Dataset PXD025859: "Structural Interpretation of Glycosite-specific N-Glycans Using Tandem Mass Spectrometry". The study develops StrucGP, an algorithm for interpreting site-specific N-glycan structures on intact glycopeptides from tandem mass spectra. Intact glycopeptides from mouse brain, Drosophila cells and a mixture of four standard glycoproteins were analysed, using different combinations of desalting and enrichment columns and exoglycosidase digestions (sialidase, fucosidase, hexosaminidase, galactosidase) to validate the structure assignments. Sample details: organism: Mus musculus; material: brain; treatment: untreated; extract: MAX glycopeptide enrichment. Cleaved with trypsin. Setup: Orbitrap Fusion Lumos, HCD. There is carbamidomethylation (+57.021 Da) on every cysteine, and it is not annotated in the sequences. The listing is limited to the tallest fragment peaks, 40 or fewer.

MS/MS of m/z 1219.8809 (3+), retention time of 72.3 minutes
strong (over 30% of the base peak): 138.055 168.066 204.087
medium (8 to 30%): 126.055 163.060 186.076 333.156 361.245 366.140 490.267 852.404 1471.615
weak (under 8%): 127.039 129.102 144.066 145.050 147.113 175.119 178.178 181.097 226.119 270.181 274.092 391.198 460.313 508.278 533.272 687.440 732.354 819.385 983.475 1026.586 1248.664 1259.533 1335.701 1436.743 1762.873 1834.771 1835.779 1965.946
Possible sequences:
1. [-17.0265]-QVPTVVIECDDNKENVPHEPDYEDSPCLYGR - weak
Precursor neutral mass: 3656.621 Da
Assigned peaks: y1 (175.119), b4-H2O (391.198), b5-H2O (490.267), b5 (508.278), y7 (852.404), y10 (1259.533), y12 (1471.615), y15 (1834.771), y15 isotope (1835.779)